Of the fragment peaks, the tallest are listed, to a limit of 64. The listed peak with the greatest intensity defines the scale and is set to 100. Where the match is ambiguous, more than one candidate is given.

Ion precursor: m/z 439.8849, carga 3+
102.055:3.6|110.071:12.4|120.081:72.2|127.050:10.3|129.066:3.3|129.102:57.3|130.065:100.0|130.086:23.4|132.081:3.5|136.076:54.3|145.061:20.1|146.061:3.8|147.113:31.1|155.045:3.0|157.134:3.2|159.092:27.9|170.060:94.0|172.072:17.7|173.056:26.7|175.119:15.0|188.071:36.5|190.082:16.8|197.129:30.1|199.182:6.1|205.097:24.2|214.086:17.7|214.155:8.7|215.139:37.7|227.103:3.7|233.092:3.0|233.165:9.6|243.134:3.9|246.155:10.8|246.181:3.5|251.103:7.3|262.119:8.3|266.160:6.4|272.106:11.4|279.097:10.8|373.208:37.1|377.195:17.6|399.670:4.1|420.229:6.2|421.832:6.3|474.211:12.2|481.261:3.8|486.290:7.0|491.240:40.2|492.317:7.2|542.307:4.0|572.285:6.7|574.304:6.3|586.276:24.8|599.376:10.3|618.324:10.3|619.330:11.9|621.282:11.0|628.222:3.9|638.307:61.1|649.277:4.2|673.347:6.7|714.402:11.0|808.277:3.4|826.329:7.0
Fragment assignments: no assignments
Peptide: unidentified
Precursor neutral mass: 1316.633 Da

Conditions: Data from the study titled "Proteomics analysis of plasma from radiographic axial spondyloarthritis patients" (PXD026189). Taxon: Homo sapiens. Sample details: material: depleted plasma; treatment: adalimumab; clinical group: axial spondyloarthritis, non-responder. Enzymatic digestion was performed using trypsin. Instrument for these spectra: Q Exactive HF.